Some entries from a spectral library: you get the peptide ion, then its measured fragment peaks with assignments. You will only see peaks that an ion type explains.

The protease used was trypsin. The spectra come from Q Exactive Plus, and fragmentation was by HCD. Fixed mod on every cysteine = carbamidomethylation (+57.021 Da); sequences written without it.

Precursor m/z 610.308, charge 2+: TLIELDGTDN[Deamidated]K
86.097 / 100 <immonium L/I>
88.040 / 4 <immonium D>
102.055 / 8 <immonium E>
129.102 / 38 <y_1-H2O>
130.086 / 8 <y_1-NH3>
147.112 / 17 <y_1>
159.076 / 3 <int. GT>
187.143 / 75 <a_2>
197.128 / 5 <b_2-H2O>
199.180 / 8 <int. LI-CO>
201.123 / 14 <int. LD-CO>
215.138 / 64 <b_2>
227.174 / 3 <int. LI>
229.117 / 5 <int. LD>
243.133 / 20 <int. IE>
244.128 / 5 <y_2-H2O>
262.138 / 16 <y_2>
328.222 / 5 <b_3>
377.164 / 12 <y_3>
478.214 / 4 <y_4>
535.233 / 16 <y_5>
650.259 / 23 <y_6>
745.329 / 6 <y_7-H2O>
763.345 / 19 <y_7>
874.372 / 6 <y_8-H2O>
892.386 / 15 <y_8>
1005.472 / 13 <y_9>
Chance of being right: 99%

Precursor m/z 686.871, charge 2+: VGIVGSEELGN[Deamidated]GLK
102.055 / 16 <immonium E>
129.102 / 100 <a_2>
130.086 / 25 <y_1-NH3>
147.112 / 48 <y_1>
244.129 / 12 <int. VGS>
270.180 / 44 <b_3>
317.217 / 26 <y_3>
432.243 / 16 <y_4>
489.267 / 24 <y_5>
602.344 / 12 <y_6>
731.394 / 15 <y_7>
947.454 / 16 <y_9>
986.477 / 37 <y_10-H2O>
1004.483 / 56 <y_10>
1103.557 / 21 <y_11>
Chance of being right: 98%

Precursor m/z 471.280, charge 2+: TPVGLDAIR
70.066 / 60 <immonium P>
72.081 / 58 <immonium V>
74.061 / 10 <a_1>
86.097 / 100 <immonium L/I>
88.040 / 3 <immonium D>
158.092 / 4 <y_1-NH3>
171.113 / 20 <a_2>
175.119 / 19 <y_1>
199.108 / 18 <b_2>
288.203 / 3 <y_2>
359.241 / 10 <y_3>
420.751 / 13 <y_8 2+>
462.266 / 3 <parent-H2O 2+>
474.268 / 6 <y_4>
587.354 / 7 <y_5>
644.372 / 49 <y_6>
743.440 / 23 <y_7>
840.493 / 4 <y_8>
Chance of being right: 90%

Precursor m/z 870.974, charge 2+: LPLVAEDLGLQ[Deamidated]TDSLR
143.117 / 10 <int. VA-CO>
171.112 / 15 <int. VA>
173.128 / 10 <int. SL-CO>
175.118 / 40 <y_1>
183.112 / 13 <int. SL-H2O>
183.148 / 54 <a_2>
185.164 / 23 <int. LV-CO>
201.086 / 9 <int. AE>
201.122 / 21 <int. SL>
211.143 / 96 <b_2>
213.158 / 15 <int. LV>
215.137 / 15 <int. LQ[Deamidated]-CO>
229.115 / 14 <int. DL>
243.131 / 15 <int. LQ[Deamidated]>
310.210 / 47 <int. PLV>
324.225 / 47 <b_3>
375.233 / 28 <y_3>
381.248 / 17 <int. PLVA>
395.302 / 23 <a_4>
423.294 / 25 <b_4>
591.307 / 19 <y_5>
625.317 / 10 <int. PLVAED>
720.345 / 19 <y_6>
738.406 / 12 <b_7>
814.423 / 9 <y_15 2+>
833.435 / 15 <y_7>
890.454 / 67 <y_8>
1003.537 / 44 <y_9>
1118.560 / 40 <y_10>
1247.602 / 50 <y_11>
1318.641 / 100 <y_12>
1417.710 / 42 <y_13>
1530.785 / 23 <y_14>
Chance of being right: 99%